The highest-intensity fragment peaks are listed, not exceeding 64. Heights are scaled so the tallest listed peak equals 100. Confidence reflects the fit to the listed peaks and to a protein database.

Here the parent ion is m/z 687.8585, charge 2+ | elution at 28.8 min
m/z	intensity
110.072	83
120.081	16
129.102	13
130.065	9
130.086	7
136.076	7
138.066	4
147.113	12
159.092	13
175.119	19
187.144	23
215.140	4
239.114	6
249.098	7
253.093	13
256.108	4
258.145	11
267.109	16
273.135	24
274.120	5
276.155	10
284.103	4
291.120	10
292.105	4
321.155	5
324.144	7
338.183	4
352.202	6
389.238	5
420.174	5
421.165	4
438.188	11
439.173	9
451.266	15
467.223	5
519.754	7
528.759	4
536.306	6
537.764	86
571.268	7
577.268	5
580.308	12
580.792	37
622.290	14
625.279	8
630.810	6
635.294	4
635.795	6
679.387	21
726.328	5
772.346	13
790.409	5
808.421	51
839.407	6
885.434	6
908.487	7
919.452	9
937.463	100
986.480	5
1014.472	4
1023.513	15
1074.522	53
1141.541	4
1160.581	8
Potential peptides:
* TIHDVC[Carbamidomethyl]LFIEK (prob. 99%)
PTMs: carbamidomethylation on C6; Monoisotopic mass: 1373.7013 Da; Precursor mass error: +0.8 ppm; Intensity explained: 31%; Measured neutral mass: 1373.702 Da
Marked peaks:
m/z 110.072: immonium H
m/z 580.792: y9 2+
m/z 187.144: a2
m/z 120.081: immonium F
m/z 1023.513: y8
m/z 129.102: y1-H2O
m/z 147.113: y1
m/z 258.145: y2-H2O
m/z 276.155: y2
m/z 1160.581: y9
m/z 908.487: y7
m/z 130.086: y1-NH3
m/z 536.306: y4
m/z 352.202: b3
m/z 839.407: b7
m/z 986.480: b8
m/z 467.223: b4
m/z 389.238: y3
m/z 726.328: b6
m/z 215.140: b2
Looks chimeric with: NWHEEVELYR, charge 2, m/z 687.83; its peaks: y1 175.119, y2 338.183, b3 438.188, y3 451.266, y4 580.308, y6 808.421, y7 937.463, y8 1074.522

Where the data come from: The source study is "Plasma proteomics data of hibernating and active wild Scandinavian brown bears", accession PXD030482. organism=Ursus arctos arctos. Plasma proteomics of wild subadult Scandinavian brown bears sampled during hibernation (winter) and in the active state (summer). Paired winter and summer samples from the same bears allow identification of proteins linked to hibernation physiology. Sample details: material: blood plasma (EDTA); extract: 50K MWCO filter permeate. The protein sample was treated with trypsin for digestion. For these measurements the instrument was Q Exactive HF and fragmentation was done by HCD.